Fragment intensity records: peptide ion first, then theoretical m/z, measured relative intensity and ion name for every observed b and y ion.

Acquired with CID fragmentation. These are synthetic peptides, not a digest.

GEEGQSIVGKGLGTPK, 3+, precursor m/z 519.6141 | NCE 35
> 187.071   80 (b2)
> 316.114   20 (b3)
> 379.232   50 (y8^2)
> 402.235   10 (y4)
> 485.308   20 (y10^2)
> 501.194   30 (b5)
> 528.824   30 (y11^2)
> 572.340   20 (y6)
> 592.854   40 (y12^2)
> 621.364   350 (y13^2)
> 685.886   1000 (y14^2)

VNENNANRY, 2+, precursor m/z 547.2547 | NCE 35
> 182.081   80 (y1)
> 214.119   250 (b2)
> 338.182   240 (y2)
> 343.161   170 (b3)
> 376.178   10 (y6^2)
> 440.699   240 (y7^2)
> 452.225   630 (y3)
> 456.718   730 (b8^2)
> 457.204   180 (b4)
> 497.720   540 (y8^2)
> 523.262   440 (y4)
> 571.247   140 (b5)
> 637.305   370 (y5)
> 642.284   120 (b6)
> 751.348   690 (y6)
> 756.327   70 (b7)
> 880.391   1000 (y7)
> 912.428   90 (b8)
> 994.434   110 (y8)

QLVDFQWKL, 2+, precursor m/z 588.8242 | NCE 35
> 242.150   190 (b2)
> 260.197   380 (y2)
> 341.218   170 (b3)
> 361.205   20 (y5^2)
> 418.719   20 (y6^2)
> 446.276   620 (y3)
> 456.245   100 (b4)
> 468.253   240 (y7^2)
> 523.277   1000 (b8^2)
> 524.795   50 (y8^2)
> 574.335   540 (y4)
> 603.314   60 (b5)
> 721.403   430 (y5)
> 731.372   110 (b6)
> 836.430   870 (y6)
> 917.452   350 (b7)
> 935.499   630 (y7)
> 1045.547   60 (b8)
> 1048.583   20 (y8)